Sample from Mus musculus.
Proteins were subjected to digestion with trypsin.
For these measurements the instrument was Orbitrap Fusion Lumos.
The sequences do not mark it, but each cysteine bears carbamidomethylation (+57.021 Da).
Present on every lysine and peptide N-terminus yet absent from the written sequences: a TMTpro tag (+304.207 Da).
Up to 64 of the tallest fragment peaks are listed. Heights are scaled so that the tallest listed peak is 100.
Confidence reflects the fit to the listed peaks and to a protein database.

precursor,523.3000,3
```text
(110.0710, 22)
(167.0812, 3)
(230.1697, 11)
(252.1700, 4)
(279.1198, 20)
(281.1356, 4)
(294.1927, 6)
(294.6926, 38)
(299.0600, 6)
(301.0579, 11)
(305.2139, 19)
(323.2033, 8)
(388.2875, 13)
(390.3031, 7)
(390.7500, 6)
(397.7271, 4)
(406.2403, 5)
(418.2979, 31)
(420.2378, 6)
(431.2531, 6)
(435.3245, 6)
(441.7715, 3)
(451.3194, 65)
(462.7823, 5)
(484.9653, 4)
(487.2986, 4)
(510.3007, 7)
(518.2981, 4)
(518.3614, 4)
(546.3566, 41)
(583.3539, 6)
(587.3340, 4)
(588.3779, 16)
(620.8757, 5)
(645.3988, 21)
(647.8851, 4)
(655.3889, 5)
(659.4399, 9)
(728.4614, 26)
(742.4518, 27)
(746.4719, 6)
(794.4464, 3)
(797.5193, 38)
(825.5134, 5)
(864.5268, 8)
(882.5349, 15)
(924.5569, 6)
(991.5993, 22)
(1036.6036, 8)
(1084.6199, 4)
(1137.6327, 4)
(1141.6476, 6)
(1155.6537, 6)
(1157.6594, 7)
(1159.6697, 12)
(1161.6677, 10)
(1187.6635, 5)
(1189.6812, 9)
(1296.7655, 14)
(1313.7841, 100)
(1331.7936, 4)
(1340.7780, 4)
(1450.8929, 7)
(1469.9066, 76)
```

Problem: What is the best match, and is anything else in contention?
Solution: LQLS[Phospho]PGHK, probability 99%

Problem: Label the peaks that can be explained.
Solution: 110.0710 (Imm-H), 294.6926 (y2^2+), 305.2139 (cleaved tag), 323.2033 (y3^2+), 390.3031 (a1), 406.2403 (y5-98^2+), 418.2979 (b1), 451.3194 (y1), 462.7823 (y6-98^2+), 510.3007 (b7-98^2+), 518.3614 (a2), 546.3566 (b2), 588.3779 (y2), 645.3988 (y3), 659.4399 (b3), 728.4614 (b4-98), 742.4518 (y4), 825.5134 (b5-98), 882.5349 (b6-98), 924.5569 (y6-98)

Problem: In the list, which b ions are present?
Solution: b1, b2 and b3.

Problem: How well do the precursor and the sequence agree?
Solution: The theoretical value, m/z 523.3000, yields a relative error of +0.1 ppm.